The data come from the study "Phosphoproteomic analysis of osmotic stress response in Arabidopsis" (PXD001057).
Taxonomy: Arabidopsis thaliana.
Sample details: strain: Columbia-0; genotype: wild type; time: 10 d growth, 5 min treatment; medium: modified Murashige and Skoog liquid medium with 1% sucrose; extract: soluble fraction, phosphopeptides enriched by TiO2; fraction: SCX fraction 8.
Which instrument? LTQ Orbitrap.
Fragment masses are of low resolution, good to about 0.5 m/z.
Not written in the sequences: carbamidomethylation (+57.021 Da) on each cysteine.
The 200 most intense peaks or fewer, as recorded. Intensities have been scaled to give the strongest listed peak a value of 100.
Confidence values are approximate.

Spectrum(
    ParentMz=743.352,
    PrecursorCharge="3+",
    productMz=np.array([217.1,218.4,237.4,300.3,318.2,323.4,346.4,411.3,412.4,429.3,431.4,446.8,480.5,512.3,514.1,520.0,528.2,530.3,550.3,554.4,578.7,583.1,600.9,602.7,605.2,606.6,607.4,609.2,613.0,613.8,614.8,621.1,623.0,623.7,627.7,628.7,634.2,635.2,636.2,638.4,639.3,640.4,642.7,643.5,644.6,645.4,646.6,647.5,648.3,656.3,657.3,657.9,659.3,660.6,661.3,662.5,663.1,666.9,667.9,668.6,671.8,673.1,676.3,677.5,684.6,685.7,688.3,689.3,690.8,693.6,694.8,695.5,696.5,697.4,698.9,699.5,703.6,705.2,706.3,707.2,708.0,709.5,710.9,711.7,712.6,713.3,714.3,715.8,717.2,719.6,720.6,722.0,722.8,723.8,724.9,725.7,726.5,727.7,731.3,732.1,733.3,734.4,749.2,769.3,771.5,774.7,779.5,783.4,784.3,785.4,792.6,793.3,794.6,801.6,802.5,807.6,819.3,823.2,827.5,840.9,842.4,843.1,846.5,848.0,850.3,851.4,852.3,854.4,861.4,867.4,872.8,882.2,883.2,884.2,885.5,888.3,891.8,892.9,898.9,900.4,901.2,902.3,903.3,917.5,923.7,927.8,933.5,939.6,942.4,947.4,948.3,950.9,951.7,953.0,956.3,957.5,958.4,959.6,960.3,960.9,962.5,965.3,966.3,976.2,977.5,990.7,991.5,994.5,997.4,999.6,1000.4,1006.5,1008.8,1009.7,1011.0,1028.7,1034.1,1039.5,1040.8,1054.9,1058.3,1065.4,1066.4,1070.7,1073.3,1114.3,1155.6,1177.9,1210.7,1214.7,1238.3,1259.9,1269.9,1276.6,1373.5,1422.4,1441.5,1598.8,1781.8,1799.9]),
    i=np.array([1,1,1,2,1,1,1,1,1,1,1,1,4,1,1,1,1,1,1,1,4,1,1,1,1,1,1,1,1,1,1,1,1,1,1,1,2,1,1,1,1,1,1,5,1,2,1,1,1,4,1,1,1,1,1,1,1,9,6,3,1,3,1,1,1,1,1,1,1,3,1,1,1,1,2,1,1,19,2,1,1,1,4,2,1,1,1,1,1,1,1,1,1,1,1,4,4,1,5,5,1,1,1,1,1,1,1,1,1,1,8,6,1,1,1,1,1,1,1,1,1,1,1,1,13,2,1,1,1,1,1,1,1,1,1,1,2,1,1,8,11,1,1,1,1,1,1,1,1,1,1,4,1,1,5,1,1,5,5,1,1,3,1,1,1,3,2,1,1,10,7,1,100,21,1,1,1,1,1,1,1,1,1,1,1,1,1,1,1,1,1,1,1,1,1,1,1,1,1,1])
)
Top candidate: VISETDSSSS[Phospho]PVSTKPQAEAK
Est. probability: 0.65
Could also be: VISETDSSS[Phospho]SPVSTKPQAEAK 0.25
Assignments for the leading candidate:
643.5  y_6
480.5  y_9++
578.7  y_11++
705.2  y_13++
792.6  y_15++
850.3  y_16++
900.4  y_17++
965.3  y_18++
1008.8  y_19++
300.3  b_3
656.3  y_13-H3PO4++
999.6  y_19-H2O++
666.9  y_19-H2O+++
644.6  y_6 iso1